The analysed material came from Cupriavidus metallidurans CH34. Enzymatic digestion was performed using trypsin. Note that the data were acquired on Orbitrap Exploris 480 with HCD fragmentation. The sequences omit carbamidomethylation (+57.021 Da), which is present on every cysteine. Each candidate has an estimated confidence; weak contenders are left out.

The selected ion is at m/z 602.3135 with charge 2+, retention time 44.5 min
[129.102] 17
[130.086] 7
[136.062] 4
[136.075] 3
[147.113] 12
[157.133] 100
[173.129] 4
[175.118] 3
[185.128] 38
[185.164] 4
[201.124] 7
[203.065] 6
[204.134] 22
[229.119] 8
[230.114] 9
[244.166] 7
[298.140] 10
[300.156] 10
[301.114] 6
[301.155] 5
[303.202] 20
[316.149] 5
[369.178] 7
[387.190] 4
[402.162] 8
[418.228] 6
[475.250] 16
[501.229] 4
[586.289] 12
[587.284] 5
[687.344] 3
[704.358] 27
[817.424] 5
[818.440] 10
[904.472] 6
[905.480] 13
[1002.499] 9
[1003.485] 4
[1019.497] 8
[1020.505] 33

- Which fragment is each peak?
  147.113 y1 +K, 204.134 y2 +G, 303.202 y3 +V, 418.228 y4 +D, 475.250 y5 +G, 704.358 y7 +TQ, 904.472 y9 +SL, 1019.497 y10 +D, 185.128 b2 +AL, 300.156 b3 +D, 387.190 b4 +S, 129.102 y1-H2O, 130.086 y1-NH3, 586.289 y6-NH3, 369.178 b4-H2O, 157.133 a2, 173.129 internal-SL-CO, 201.124 internal-SL, 203.065 internal-DS, 229.119 internal-LD, 230.114 internal-TQ, 298.140 internal-LDS-H2O, 301.114 internal-QGD, 316.149 internal-LDS, 402.162 internal-TQGD

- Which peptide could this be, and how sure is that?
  {"ALDSLTQGDVGK": "very high, 99%"}

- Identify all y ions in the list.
  y1, y2, y3, y4, y5, y7, y9 and y10.